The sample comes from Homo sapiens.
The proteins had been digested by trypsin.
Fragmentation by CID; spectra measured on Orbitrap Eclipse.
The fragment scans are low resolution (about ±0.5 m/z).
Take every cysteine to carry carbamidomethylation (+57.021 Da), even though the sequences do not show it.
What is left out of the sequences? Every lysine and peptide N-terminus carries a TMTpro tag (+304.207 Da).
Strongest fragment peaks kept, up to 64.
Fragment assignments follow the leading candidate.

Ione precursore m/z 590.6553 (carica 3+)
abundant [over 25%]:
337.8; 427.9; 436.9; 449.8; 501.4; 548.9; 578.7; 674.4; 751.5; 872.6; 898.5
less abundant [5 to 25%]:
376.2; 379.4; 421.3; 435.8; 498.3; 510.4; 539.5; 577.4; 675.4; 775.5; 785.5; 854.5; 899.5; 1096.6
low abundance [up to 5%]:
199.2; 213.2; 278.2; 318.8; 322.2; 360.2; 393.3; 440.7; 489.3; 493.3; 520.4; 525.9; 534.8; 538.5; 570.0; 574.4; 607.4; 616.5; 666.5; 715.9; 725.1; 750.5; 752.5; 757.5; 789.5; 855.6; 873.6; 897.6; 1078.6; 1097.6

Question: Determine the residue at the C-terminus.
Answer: It is arginine (R).

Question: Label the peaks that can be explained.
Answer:
y2 +FR	322.2
y3 +V	421.3
y4 +V	520.4
y5 +G	577.4
y6 +P	674.4
y6(2+)	337.8
y7 +T	775.5
y8 +P	872.6
y8(2+)	436.9
y9(2+) +F	510.4
y11(2+) +PD	616.5
b2 +SF	539.5
b4 +PD	751.5
b5 +F	898.5
b5(2+)	449.8
b6(2+) +P	498.3
b7 +T	1096.6
b7(2+)	548.9
y7-H2O(2+)	379.4
y8-H2O	854.5
y8-H2O(2+)	427.9
y9-H2O(2+)	501.4
y11-H2O(2+)	607.4
b10-H2O(2+)	666.5
b4 13C	752.5
y8 13C	873.6
b5 13C	899.5
b7 13C	1097.6

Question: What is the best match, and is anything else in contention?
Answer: SFPDFPTPGVVFR - confident, 99%

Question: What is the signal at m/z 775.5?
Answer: The ion at m/z 775.5 is y7, corresponding to the last 7 residues (TPGVVFR), charge 1+.

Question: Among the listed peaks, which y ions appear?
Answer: y2, y3, y4, y5, y6, y7, y8, y9 and y11.

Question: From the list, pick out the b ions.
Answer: b2, b4, b5, b6 and b7.